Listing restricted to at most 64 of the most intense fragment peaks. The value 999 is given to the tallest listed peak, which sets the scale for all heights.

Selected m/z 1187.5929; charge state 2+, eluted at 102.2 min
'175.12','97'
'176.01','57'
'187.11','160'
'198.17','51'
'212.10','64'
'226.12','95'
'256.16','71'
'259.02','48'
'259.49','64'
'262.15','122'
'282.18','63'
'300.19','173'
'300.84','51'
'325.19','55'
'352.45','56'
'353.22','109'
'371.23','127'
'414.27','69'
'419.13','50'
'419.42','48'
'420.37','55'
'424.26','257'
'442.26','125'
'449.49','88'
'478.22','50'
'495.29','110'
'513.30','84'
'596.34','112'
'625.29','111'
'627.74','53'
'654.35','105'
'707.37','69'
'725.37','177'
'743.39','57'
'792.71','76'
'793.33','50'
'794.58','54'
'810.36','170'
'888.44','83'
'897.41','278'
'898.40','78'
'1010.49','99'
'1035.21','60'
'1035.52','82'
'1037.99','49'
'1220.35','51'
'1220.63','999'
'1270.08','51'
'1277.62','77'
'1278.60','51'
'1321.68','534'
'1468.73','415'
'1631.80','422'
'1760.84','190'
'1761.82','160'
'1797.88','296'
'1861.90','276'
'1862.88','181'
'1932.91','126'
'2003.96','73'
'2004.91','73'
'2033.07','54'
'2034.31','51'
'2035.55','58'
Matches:
#1 SVLAAATEYFTPLLSGQFSESR (probable, 90%)
Modifications: none
Formula: C107H164N26O35
Theoretical neutral mass: 2373.1852 Da
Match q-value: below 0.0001
Source protein: Kelch-like protein 11 (KLHL11, Q9NVR0)
Location: 113-134
Order not fixed by the main ion series: S1-V2, P12-L13, G16-Q17, S19-E20
Fragment ions: 175.12 (y1) | 187.11 (b2) | 256.16 (internal LAA) | 262.15 (y2) | 282.18 (b3-H2O) | 300.19 (b3) | 353.22 (b4-H2O) | 371.23 (b4) | 414.27 (a5) | 424.26 (b5-H2O) | 442.26 (b5) | 478.22 (y4) | 495.29 (b6-H2O) | 513.30 (b6) | 596.34 (b7-H2O) | 625.29 (y5) | 725.37 (b8-H2O) | 743.39 (b8) | 793.33 (y7-NH3) | 810.36 (y7) | 888.44 (b9-H2O) | 897.41 (y8) | 1010.49 (y9) | 1035.52 (b10-H2O) | 1037.99 (y19²⁺) | 1220.63 (y11) | 1321.68 (y12) | 1468.73 (y13) | 1631.80 (y14) | 1760.84 (y15) | 1861.90 (y16) | 1932.91 (y17) | 2003.96 (y18)

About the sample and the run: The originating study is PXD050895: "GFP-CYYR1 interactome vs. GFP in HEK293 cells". The sample under study is from Homo sapiens. Sample details: strain: HEK293; material: cell lysate; extract: GFP-Trap affinity pull-down. Proteins were cut into peptides with trypsin. The mass spectrometer used was Q Exactive HF-X, with HCD as the fragmentation method.